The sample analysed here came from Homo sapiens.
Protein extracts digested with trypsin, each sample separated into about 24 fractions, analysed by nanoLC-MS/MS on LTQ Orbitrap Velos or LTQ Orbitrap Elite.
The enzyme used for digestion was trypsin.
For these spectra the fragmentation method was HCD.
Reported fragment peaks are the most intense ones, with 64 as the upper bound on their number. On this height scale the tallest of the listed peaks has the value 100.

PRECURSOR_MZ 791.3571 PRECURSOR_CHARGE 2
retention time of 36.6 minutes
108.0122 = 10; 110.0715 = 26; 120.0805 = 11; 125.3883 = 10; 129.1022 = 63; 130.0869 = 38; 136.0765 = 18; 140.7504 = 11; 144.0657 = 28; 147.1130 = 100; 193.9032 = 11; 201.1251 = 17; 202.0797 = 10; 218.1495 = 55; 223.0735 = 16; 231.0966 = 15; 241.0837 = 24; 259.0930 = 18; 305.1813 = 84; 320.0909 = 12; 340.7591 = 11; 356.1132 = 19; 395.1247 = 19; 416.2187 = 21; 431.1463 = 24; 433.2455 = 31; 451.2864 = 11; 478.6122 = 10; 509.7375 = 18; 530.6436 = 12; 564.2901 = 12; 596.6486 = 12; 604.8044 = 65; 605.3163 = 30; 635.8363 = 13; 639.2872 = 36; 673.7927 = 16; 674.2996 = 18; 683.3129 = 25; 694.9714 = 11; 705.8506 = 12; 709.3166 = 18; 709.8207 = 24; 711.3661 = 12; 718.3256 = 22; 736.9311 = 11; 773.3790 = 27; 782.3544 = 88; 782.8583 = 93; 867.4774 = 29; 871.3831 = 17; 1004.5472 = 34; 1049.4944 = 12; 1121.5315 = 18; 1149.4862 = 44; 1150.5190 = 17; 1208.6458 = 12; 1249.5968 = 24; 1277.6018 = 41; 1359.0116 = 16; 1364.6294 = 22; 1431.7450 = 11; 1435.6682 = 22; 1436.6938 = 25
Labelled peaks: 147.1130: y1 +K, 218.1495: y2 +A, 305.1813: y3 +S, 433.2455: y4 +Q, 564.2901: y5 +M, 604.8044: y10^2+, 259.0930: b2 +[+42.0106]-ES, 431.1463: b4 +DG, 871.3831: b7 +FHR, 1149.4862: b9 +FM, 129.1022: y1-H2O, 130.0869: y1-NH3, 201.1251: y2-NH3, 416.2187: y4-NH3, 241.0837: b2-H2O, 356.1132: b3-H2O, 673.7927: b11-H2O^2+, 144.0657: a1, 231.0966: a2, 782.3544: precursor-H2O^2+, 782.8583: precursor-NH3^2+, 110.0715: immonium H, 120.0805: immonium F, 674.2996: b11-H2O^2+ 13C
What it could be: {"[+42.0106]-ESDGFHRFMQSAK": 0.99}
Mods: acetylation on the N-terminus | Formula: C68H100N20O22S | Intensity explained: 57% | Species: Homo sapiens | Observed mass: 1580.700 Da | Residues whose order the peaks leave open: E1-S2, F5-R7